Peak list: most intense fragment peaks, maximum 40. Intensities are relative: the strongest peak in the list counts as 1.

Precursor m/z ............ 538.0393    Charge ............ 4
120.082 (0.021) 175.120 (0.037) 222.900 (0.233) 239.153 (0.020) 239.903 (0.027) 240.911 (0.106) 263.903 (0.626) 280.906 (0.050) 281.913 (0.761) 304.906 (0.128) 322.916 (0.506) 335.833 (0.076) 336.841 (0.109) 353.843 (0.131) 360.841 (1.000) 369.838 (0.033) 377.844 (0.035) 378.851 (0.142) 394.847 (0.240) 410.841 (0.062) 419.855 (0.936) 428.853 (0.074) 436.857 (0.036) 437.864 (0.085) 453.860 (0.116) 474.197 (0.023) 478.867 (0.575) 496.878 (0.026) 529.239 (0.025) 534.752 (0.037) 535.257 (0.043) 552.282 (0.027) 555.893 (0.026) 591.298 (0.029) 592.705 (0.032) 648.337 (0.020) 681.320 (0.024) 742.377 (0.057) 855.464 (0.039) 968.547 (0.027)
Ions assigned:
742.377	b6
535.257	y4-NH3
855.464	b7
175.120	y1
534.752	y9++
591.298	y10++
552.282	y4
968.547	b8
681.320	y5
239.153	b2-NH3
Proposed peptide: VREVEEILLGSDKEYVDR
Conf.: 0.90
Molecular formula: C93H153N25O33
Share of listed intensity explained: 5%
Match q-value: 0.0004
Measured neutral mass: 2148.128 Da
Order not shown by the fragments: V1-E6, G10-K13, Y15-D17

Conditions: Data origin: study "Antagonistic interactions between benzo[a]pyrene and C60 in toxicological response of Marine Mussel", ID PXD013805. Sampled organism(s): Mytilus galloprovincialis. Peptides were produced with trypsin as the protease. Which instrument? LTQ Orbitrap Velos.